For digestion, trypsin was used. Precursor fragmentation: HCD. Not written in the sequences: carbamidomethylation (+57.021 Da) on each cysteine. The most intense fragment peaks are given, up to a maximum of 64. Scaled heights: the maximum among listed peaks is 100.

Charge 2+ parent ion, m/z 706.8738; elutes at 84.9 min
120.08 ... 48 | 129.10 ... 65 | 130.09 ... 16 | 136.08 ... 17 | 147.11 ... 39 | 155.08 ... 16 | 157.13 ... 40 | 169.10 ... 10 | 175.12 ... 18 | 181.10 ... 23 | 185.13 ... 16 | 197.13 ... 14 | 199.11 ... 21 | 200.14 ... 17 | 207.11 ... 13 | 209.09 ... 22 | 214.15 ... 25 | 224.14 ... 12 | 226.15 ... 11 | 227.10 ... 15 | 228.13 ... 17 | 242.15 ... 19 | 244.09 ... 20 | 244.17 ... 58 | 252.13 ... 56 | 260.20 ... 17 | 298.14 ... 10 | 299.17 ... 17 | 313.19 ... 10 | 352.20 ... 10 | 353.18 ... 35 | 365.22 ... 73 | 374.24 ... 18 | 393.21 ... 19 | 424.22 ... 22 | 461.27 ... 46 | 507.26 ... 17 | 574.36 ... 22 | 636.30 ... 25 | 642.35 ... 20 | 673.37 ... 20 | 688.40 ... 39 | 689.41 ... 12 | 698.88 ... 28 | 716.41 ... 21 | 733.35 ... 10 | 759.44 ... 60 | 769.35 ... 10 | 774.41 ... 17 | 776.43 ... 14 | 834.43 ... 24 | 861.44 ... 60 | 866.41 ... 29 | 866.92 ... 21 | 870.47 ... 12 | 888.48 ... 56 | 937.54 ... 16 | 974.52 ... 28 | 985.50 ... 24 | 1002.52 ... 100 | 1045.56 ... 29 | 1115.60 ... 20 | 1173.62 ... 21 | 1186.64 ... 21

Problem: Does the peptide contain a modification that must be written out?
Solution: No modification to report.

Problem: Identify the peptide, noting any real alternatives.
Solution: {"EPALNEANLSNLK": "firm"}

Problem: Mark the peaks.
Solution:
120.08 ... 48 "n/a" | 129.10 ... 65 "y1-H2O" | 130.09 ... 16 "y1-NH3" | 136.08 ... 17 "n/a" | 147.11 ... 39 "y1" | 155.08 ... 16 "n/a" | 157.13 ... 40 "n/a" | 169.10 ... 10 "n/a" | 175.12 ... 18 "n/a" | 181.10 ... 23 "n/a" | 185.13 ... 16 "n/a" | 197.13 ... 14 "n/a" | 199.11 ... 21 "a2" | 200.14 ... 17 "n/a" | 207.11 ... 13 "n/a" | 209.09 ... 22 "b2-H2O" | 214.15 ... 25 "n/a" | 224.14 ... 12 "n/a" | 226.15 ... 11 "n/a" | 227.10 ... 15 "b2" | 228.13 ... 17 "n/a" | 242.15 ... 19 "n/a" | 244.09 ... 20 "n/a" | 244.17 ... 58 "n/a" | 252.13 ... 56 "n/a" | 260.20 ... 17 "y2" | 298.14 ... 10 "b3" | 299.17 ... 17 "int. ALN" | 313.19 ... 10 "n/a" | 352.20 ... 10 "n/a" | 353.18 ... 35 "n/a" | 365.22 ... 73 "n/a" | 374.24 ... 18 "y3" | 393.21 ... 19 "b4-H2O" | 424.22 ... 22 "n/a" | 461.27 ... 46 "y4" | 507.26 ... 17 "b5-H2O" | 574.36 ... 22 "y5" | 636.30 ... 25 "b6-H2O" | 642.35 ... 20 "y12²⁺" | 673.37 ... 20 "n/a" | 688.40 ... 39 "y6" | 689.41 ... 12 "n/a" | 698.88 ... 28 "n/a" | 716.41 ... 21 "n/a" | 733.35 ... 10 "n/a" | 759.44 ... 60 "y7" | 769.35 ... 10 "n/a" | 774.41 ... 17 "n/a" | 776.43 ... 14 "n/a" | 834.43 ... 24 "n/a" | 861.44 ... 60 "n/a" | 866.41 ... 29 "n/a" | 866.92 ... 21 "n/a" | 870.47 ... 12 "y8-H2O" | 888.48 ... 56 "y8" | 937.54 ... 16 "n/a" | 974.52 ... 28 "n/a" | 985.50 ... 24 "y9-NH3" | 1002.52 ... 100 "y9" | 1045.56 ... 29 "n/a" | 1115.60 ... 20 "y10" | 1173.62 ... 21 "n/a" | 1186.64 ... 21 "y11"

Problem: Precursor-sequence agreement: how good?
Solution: The error is +1.7 ppm, given a calculated m/z of 706.8726.

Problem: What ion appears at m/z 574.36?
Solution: Ion y5 is the peak at m/z 574.36: the last 5 residues (LSNLK), charge 1+.

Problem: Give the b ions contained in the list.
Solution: b2 and b3.

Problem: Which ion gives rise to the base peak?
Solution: Assignment for m/z 1002.52: y9, i.e. the last 9 residues (NEANLSNLK), charge 1+.